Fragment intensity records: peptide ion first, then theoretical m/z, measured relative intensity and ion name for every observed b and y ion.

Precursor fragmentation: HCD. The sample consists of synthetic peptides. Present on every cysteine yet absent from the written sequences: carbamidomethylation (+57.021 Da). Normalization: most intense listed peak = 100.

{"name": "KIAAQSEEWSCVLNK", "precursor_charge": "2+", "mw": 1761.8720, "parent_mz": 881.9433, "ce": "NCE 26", "mz": [147.113,242.186,261.156,313.223,374.240,384.261,473.308,512.319,599.351,633.339,645.793,695.327,720.371,728.394,751.869,761.354,808.891,817.896,857.436,906.450,1035.493,1043.516,1130.548,1164.535,1251.567,1290.578,1379.626,1389.647,1450.663,1502.731,1521.700,1616.774,1634.784], "intensity": [27,22,100,32,97,34,30,35,15,24,16,25,60,24,10,7,14,29,42,47,51,43,19,40,93,29,49,81,52,83,94,22,25], "annotation": ["y1+","b2+","y2+","b3+","y3+","b4+","y4+","b5+","b6+","y5+","b11++","b12++","y6+","b7+","b13++","y13++","b14++","y14++","b8+","y7+","y8+","b9+","b10+","y9+","y10+","b11+","y11+","b12+","y12+","b13+","y13+","b14+","y14+"]}

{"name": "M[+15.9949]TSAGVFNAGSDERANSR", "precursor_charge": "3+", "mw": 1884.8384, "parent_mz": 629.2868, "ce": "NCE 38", "mz": [175.119,249.090,262.151,302.170,336.122,366.691,376.194,424.204,447.231,467.720,496.231,531.750,588.771,603.332,662.305,711.840,732.375,740.350,775.869,819.385,847.402,869.909,991.455,1062.492,1176.535,1323.604], "intensity": [21,47,6,10,5,70,6,3,16,3,13,24,33,7,100,21,20,91,56,80,1,16,4,3,2,3], "annotation": ["y1+","b2+","y2+","y5++","b3+","y6++","y3+","y7++","y4+","y8++","y9++","y10++","y11++","y5+","y12++","y13++","y6+","y14++","y15++","y16++","y7+","y17++","y9+","y10+","y11+","y12+"]}

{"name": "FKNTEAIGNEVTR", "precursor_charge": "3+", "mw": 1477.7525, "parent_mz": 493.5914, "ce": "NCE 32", "mz": [175.119,188.121,276.167,276.171,309.664,310.656,338.175,346.174,375.235,390.214,394.717,430.235,491.261,504.278,545.280,602.302,602.304,618.321,620.304,666.349,675.342,691.341,788.426,804.425,859.463,861.446,975.489,1104.532], "intensity": [11,1,26,26,2,3,1,4,27,2,2,1,2,20,2,3,3,25,6,1,100,32,11,4,4,2,1,1], "annotation": ["y1+","y3++","y2+","b2+","y5++","b5++","y6++","b6++","y3+","b3+","y7++","y8++","b4+","y4+","y10++","y11++","b11++","y5+","b5+","y12++","y6+","b6+","y7+","b7+","y8+","b8+","b9+","b10+"]}